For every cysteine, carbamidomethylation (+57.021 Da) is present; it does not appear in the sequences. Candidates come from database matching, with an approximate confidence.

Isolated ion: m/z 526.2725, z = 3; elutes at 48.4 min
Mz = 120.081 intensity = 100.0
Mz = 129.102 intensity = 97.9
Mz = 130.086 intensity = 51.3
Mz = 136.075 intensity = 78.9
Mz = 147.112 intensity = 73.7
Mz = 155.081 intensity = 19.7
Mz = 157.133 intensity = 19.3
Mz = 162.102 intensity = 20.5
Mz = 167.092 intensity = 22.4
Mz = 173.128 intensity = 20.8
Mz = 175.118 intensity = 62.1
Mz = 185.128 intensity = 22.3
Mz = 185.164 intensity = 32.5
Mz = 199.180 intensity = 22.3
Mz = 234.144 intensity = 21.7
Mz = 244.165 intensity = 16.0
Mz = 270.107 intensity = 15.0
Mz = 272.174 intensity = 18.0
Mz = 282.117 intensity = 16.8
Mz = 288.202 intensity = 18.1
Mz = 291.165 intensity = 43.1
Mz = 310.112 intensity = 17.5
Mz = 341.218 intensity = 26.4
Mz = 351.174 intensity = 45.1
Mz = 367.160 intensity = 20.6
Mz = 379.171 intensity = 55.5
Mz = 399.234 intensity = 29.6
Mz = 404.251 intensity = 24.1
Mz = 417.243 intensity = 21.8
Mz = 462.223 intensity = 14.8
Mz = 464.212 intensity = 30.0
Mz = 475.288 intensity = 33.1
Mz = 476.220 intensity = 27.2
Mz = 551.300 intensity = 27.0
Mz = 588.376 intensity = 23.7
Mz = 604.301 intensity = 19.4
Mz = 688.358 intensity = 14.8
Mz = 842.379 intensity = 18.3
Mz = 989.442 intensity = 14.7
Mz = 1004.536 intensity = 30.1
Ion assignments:
120.081,immonium F
129.102,y1-H2O
130.086,y1-NH3
147.112,y1
155.081,internal-PG
157.133,internal-IA-CO
185.128,internal-IA
234.144,y2
270.107,internal-PGD
282.117,internal-SGH
291.165,y3
351.174,a4
367.160,internal-PPGD
379.171,b4
404.251,y4
464.212,internal-PPPGD
475.288,y5
476.220,b5
551.300,y11++
588.376,y6
688.358,y14-NH3++
842.379,b9
989.442,b10
1004.536,y10
Peptide candidates:
1) PSGHPPPGDFIALGSK, confident
Formula: C72H109N19O21 | Theoretical neutral mass: 1575.8045 Da | Mass error: -5.6 ppm | Explained intensity: 66% | Bond coverage: 10 of 15 | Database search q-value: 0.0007 | Source protein: Integrator complex subunit 1 (Ints1, Q6P4S8) | Protein's organism: Mus musculus | Residues the ladder does not order: P1-H4, P7-D9

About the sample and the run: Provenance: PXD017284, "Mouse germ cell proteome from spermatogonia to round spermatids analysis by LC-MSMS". Derived from Mus musculus. Lysis in urea/thiourea/SDS buffer, DTT reduction, IAM alkylation, trypsin digestion; high-pH reversed-phase fractionation into five fractions; Ultimate 3000 nanoLC with Q Exactive HF data-dependent MS/MS. Sample conditions: material: male germ cells; fraction: fraction 3. Proteolytic enzyme: trypsin. Fragmentation by HCD; spectra measured on Q Exactive HF.